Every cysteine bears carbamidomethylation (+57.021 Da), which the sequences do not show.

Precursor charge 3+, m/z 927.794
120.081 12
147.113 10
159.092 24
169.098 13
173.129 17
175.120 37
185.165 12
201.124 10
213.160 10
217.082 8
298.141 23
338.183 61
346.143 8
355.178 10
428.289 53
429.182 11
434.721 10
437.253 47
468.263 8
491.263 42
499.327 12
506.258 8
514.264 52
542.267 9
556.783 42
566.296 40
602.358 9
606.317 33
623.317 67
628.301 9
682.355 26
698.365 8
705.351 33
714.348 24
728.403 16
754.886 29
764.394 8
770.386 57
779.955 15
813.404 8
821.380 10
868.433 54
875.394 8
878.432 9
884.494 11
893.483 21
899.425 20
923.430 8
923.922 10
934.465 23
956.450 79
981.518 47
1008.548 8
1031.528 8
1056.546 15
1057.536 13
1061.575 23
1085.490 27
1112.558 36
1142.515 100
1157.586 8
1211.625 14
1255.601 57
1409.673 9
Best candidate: RELDPAWLMVDTVIGEGEFGEVYR
Chance of being right: 99%
Mods: none
Molecular formula: C125H189N31O39S
Calculated mass: 2780.3480 Da
Explained intensity: 76%
From protein: Ephrin type-A receptor 1 (EPHA1, P21709)
Protein positions: 617-640
Organism: Homo sapiens
Stretches of unproven order: R1-D4, P5-A6, D11-T12
Labelled peaks: 120.08 = F immonium | 159.09 = W immonium | 169.10 = internal PA | 173.13 = internal TV-CO | 175.12 = y1 | 185.17 = internal VI-CO | 201.12 = internal TV | 213.16 = internal VI | 217.08 = internal DT | 338.18 = y2 | 346.14 = internal MVD | 355.18 = internal PAW | 434.72 = b7^2 | 437.25 = y3 | 468.26 = internal PAWL | 491.26 = b8^2 | 514.26 = b4 | 556.78 = b9^2 | 566.30 = y4 | 606.32 = b10^2 | 623.32 = y5 | 628.30 = y11^2 | 682.36 = b6 | 705.35 = b12-H2O^2 | 714.35 = b12^2 | 754.89 = b13-H2O^2 | 770.39 = y6 | 868.43 = b7 | 899.43 = y7 | 956.45 = y8 | 981.52 = b8 | 1085.49 = y9 | 1112.56 = b9 | 1142.52 = y10 | 1211.63 = b10 | 1255.60 = y11

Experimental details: organism=Homo sapiens. Ions fragmented via HCD.